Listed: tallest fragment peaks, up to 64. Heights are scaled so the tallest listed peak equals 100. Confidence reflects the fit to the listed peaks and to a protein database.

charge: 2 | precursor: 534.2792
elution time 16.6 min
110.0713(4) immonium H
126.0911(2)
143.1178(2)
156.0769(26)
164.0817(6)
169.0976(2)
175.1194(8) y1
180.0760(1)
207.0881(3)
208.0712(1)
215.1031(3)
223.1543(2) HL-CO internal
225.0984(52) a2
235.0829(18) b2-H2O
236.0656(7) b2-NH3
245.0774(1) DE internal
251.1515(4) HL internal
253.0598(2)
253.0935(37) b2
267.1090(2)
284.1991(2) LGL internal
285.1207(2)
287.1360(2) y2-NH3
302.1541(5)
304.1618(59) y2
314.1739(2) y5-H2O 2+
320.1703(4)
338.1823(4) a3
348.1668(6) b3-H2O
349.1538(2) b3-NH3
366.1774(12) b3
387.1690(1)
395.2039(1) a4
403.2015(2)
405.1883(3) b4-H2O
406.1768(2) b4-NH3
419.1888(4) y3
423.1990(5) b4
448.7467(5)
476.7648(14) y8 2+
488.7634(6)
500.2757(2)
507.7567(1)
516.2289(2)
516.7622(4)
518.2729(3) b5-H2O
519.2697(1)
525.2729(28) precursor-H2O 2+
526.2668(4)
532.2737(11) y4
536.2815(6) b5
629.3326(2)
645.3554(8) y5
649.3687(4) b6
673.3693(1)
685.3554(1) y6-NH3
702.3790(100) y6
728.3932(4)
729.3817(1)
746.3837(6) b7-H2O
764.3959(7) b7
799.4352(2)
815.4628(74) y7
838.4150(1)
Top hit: N[+0.9840]HLGLIDER
Estimated confidence: secure
Modified residues: deamidation on N1
Calculated monoisotopic mass: 1066.5407 Da
Share of listed intensity explained: 83%
Order taken from the database: none

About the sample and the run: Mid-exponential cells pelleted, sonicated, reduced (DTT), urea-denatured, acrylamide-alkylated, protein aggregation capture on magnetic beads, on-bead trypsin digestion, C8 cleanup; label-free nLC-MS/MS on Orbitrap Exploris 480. Sample conditions: organism: Desulfofundulus kuznetsovii; strain: TPOSR; material: cells; genotype: wild type; treatment: electron donor: butanol; dose: 5 mM; medium: sulfate basal medium with cobalt and vitamin B12; time: mid-exponential phase; setting: 55 °C. Protease for the digest: trypsin. Instrument: Orbitrap Exploris 480, HCD.